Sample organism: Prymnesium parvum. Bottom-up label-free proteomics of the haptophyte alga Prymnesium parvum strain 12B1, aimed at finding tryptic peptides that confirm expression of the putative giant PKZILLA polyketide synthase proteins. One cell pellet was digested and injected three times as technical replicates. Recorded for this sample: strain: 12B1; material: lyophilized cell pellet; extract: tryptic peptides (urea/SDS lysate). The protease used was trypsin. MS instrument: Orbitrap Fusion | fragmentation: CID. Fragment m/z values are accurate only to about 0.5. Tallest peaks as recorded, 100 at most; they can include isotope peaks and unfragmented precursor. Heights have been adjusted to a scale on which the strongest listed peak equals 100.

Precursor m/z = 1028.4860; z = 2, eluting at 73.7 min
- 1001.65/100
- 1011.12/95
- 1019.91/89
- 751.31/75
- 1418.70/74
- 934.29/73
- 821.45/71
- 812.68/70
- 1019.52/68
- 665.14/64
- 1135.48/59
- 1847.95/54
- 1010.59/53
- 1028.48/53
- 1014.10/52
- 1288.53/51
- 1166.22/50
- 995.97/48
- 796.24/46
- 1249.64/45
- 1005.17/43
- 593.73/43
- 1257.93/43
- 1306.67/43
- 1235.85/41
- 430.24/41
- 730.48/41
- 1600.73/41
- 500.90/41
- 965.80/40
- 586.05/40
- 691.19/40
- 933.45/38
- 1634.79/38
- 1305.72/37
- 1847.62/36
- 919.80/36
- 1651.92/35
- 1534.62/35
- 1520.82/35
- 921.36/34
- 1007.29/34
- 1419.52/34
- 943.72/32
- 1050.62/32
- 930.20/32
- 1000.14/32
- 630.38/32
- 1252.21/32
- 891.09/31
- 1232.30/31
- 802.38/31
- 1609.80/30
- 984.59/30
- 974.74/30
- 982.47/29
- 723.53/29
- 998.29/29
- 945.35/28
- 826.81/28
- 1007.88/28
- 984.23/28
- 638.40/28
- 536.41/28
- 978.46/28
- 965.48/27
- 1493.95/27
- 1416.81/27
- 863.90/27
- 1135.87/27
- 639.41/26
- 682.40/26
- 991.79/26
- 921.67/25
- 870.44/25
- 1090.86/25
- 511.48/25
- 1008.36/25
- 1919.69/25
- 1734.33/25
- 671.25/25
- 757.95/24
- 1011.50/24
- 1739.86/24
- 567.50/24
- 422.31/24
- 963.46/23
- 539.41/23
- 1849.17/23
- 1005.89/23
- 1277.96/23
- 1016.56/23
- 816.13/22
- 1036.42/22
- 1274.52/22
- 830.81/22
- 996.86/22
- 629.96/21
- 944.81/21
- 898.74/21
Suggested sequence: HANVTDLGLENAGVEMSGNK (99%)
Formula: C84H138N26O32S; Calculated monoisotopic mass: 2054.9691 Da; Matched intensity: 23%; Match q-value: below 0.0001; Protein match: Glutathione-disulfide reductase (AB1Y20_006592, A0AB34J089); Residues: 293-312; Species: Prymnesium parvum; Stretches of unproven order: H1-A2, N3-V4, T5-D6, G8-L9, N11-A12, G13-V14, S17-K20
Identified fragments: 422.31 b4+, 536.41 y5+, 638.40 b6+, 665.14 y6+, 723.53 a7+, 751.31 b7+, 821.45 y8+, 921.36 b9+, 1019.91 parent-H2O++, 1050.62 b10+, 1135.48 y11+, 1274.52 b13-H2O+, 1305.72 y13+, 1418.70 y14+, 1419.52 y14+ M+1, 1520.82 b15+, 1634.79 y16+, 1651.92 b16+, 1847.95 y18+